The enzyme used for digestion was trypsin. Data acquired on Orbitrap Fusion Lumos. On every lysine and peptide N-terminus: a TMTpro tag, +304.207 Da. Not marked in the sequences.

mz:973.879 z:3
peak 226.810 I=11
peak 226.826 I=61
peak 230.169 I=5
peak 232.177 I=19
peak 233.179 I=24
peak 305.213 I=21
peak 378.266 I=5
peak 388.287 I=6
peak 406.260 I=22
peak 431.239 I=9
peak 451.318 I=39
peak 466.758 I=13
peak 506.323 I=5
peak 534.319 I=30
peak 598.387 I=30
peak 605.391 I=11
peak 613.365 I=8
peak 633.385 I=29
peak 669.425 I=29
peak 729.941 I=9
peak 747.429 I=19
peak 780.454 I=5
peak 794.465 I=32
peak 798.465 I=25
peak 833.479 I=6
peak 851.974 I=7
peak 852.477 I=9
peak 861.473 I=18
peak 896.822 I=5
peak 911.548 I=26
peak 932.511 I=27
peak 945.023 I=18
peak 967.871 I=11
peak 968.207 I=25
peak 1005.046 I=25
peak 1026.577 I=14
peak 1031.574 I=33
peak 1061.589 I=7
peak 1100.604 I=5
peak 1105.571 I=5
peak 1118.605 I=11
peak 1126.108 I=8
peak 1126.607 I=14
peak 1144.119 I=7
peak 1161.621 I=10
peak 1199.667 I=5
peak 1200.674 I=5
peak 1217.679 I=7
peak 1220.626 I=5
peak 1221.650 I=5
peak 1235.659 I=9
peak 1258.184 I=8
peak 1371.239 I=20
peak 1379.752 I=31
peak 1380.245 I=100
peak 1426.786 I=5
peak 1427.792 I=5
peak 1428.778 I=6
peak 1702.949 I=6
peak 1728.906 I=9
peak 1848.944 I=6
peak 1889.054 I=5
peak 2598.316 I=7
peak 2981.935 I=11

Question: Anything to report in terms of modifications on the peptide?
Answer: Negative.

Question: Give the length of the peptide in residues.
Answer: Residue count: 18.

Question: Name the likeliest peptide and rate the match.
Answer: TQVNNAVSVDEKDIEAFK, probability 99%

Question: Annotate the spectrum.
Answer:
451.318,y1+ +K
598.387,y2+ +F
669.425,y3+ +A
798.465,y4+ +E
911.548,y5+ +I
1026.577,y6+ +D
729.941,y7++ +K
794.465,y8++ +E
1702.949,y9+ +D
851.974,y9++
1889.054,y11+ +SV
945.023,y11++
1144.119,y15++
406.260,b1+ +T
534.319,b2+ +Q
633.385,b3+ +V
747.429,b4+ +N
861.473,b5+ +N
932.511,b6+ +A
1031.574,b7+ +V
1118.605,b8+ +S
1217.679,b9+ +V
1005.046,b13++
1061.589,b14++ +I
1126.108,b15++ +E
1161.621,b16++ +A
780.454,y4-H2O+
1100.604,b8-H2O+
1199.667,b9-H2O+
378.266,a1+
506.323,a2+
605.391,a3+
833.479,a5+
967.871,parent-H2O+++
968.207,parent-NH3+++
305.213,intact tag
852.477,y9++ isotope
1126.607,b15++ isotope
1200.674,b9-H2O+ isotope

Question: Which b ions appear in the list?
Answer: b1, b2, b3, b4, b5, b6, b7, b8, b9, b13, b14, b15 and b16.